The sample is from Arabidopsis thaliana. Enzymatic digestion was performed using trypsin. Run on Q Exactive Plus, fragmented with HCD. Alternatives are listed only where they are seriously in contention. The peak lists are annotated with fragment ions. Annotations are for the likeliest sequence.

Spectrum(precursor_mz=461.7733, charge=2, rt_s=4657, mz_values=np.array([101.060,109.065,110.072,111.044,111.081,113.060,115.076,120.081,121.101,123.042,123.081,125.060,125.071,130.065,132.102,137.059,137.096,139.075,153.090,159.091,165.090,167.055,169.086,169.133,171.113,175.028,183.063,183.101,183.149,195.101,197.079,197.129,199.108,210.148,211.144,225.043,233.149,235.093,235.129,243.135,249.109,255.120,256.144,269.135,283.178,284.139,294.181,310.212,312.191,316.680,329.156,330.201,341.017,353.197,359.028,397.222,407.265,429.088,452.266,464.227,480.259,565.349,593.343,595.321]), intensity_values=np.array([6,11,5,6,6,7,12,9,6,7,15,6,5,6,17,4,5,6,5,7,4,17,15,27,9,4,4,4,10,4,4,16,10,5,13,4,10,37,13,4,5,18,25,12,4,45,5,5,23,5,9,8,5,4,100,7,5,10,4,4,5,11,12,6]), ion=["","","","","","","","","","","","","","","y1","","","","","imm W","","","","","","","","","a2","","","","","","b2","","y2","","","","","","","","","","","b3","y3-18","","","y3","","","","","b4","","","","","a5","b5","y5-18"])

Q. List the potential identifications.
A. LPVPWPTL, probability 99%

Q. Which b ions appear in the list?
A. b2, b3, b4 and b5.

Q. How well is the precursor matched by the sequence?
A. Calculated m/z 461.7735 implies an error of -0.4 ppm.

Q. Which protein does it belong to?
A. Green fluorescent protein (GFP, P42212, Aequorea victoria), residues 53 to 60.